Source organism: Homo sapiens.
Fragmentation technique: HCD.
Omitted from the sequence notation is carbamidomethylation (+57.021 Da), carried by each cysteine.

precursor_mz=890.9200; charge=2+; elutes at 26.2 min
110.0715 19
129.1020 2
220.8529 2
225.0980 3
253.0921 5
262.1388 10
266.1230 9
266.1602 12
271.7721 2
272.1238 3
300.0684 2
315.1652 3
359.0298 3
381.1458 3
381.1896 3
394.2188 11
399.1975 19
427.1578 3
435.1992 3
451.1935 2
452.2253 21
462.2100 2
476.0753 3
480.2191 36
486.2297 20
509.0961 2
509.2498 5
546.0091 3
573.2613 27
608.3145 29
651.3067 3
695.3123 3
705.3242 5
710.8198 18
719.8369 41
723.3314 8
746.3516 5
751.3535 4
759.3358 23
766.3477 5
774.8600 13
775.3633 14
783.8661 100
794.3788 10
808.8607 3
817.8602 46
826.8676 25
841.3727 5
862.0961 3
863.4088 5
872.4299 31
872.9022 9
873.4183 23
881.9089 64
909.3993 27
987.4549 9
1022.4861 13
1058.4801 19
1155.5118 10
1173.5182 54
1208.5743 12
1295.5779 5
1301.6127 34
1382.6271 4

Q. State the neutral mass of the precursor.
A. First m/z − 1.00728, then × 2: 1779.825 Da.

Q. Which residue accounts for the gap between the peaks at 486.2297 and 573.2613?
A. Peak-to-peak difference 87.0316; matches serine (S), residue mass 87.0320.

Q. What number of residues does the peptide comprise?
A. Residue count: 16.

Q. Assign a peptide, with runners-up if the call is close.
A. VN[Deamidated]GAHKDADLWSSHDK 99%

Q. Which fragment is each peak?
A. 110.0715 imm(H), 129.1020 y1-H2O, 225.0980 int. SH, 253.0921 int. HD, 262.1388 y2, 266.1230 int. GAH, 266.1602 int. HK, 272.1238 b3, 315.1652 int. KDA, 381.1896 y3-H2O, 394.2188 int. GAHK, 399.1975 y3, 427.1578 int. SSHD, 452.2253 a5, 462.2100 b5-H2O, 480.2191 b5, 486.2297 y4, 573.2613 y5, 608.3145 b6, 651.3067 y11^2, 705.3242 b7-H2O, 719.8369 y12^2, 723.3314 b7, 746.3516 y13-H2O^2, 759.3358 y6, 774.8600 y14-H2O^2, 775.3633 y14-NH3^2, 783.8661 y14^2, 794.3788 b8, 808.8607 b15-H2O^2, 817.8602 b15^2, 841.3727 y15^2, 872.4299 y7, 881.9089 p-H2O^2, 909.3993 b9, 987.4549 y8, 1022.4861 b10, 1058.4801 y9, 1155.5118 y10-H2O, 1173.5182 y10, 1208.5743 b11, 1301.6127 y11, 1382.6271 b13

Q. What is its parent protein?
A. Serine hydroxymethyltransferase, cytosolic (SHMT1, P34896), residues 5 to 20.

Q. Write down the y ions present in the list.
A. y2, y3, y4, y5, y6, y7, y8, y9, y10, y11, y12, y14 and y15.

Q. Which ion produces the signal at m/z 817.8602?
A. It is b15^2 at m/z 817.8602: the first 15 residues (VNGAHKDADLWSSHD), charge 2+.